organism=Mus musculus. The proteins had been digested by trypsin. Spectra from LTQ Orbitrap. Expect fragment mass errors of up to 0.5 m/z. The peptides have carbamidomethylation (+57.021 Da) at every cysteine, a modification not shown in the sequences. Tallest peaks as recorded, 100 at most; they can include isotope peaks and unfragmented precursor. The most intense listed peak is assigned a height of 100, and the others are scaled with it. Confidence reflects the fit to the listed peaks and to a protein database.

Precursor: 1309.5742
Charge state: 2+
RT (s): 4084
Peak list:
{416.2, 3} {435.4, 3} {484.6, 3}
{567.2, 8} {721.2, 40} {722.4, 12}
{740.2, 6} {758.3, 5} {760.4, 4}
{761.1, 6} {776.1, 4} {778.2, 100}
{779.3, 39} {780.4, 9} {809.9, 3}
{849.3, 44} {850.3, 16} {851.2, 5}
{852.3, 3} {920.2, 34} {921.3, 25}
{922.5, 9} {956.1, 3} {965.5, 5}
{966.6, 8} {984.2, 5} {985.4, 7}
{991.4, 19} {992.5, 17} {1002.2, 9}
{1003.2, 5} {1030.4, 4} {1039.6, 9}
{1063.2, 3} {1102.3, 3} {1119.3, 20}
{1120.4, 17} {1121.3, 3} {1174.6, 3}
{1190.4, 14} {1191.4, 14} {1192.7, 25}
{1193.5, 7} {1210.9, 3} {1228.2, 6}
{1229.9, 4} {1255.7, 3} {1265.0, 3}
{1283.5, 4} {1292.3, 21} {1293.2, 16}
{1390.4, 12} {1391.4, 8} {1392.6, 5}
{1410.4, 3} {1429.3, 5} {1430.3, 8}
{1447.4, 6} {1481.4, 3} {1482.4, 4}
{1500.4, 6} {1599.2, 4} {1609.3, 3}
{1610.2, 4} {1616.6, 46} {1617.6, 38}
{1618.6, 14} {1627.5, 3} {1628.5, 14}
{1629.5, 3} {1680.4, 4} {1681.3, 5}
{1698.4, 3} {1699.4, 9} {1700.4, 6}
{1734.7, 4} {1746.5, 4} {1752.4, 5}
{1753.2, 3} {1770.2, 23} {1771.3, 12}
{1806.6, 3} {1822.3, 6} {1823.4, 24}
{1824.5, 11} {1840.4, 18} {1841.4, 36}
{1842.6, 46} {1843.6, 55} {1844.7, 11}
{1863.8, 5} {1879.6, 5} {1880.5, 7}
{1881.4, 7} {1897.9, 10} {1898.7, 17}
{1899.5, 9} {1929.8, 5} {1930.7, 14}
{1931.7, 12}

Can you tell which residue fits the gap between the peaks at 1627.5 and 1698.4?
A residue mass of 71.0, that of alanine (A), matches the observed gap of 70.9.

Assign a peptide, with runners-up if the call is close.
FSFCFSPEPEAEAQAAAGPGPCER[+6.0201], high

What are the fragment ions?
567.2: y4 | 721.2: y6 | 758.3: b6-H2O | 761.1: y7-NH3 | 776.1: b6 | 778.2: y7 | 779.3: y7 13C | 849.3: y8 | 850.3: y8 13C | 920.2: y9 | 921.3: y9 13C | 984.2: b8-H2O | 991.4: y10 | 1002.2: b8 | 1003.2: b8 13C | 1102.3: y11-NH3 | 1119.3: y11 | 1120.4: y11 13C | 1190.4: y12 | 1192.7: y22^2 | 1228.2: b10 | 1390.4: y14 | 1391.4: y14 13C | 1410.4: b12-H2O | 1481.4: b13-H2O | 1616.6: y16 | 1617.6: y16 13C | 1627.5: b14 | 1680.4: b15-H2O | 1698.4: b15 | 1842.6: y18 | 1843.6: y18 13C | 1879.6: b18-H2O | 1929.8: y19

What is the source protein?
Sequestosome-1 (Sqstm1, Q64337), residues 23 to 46.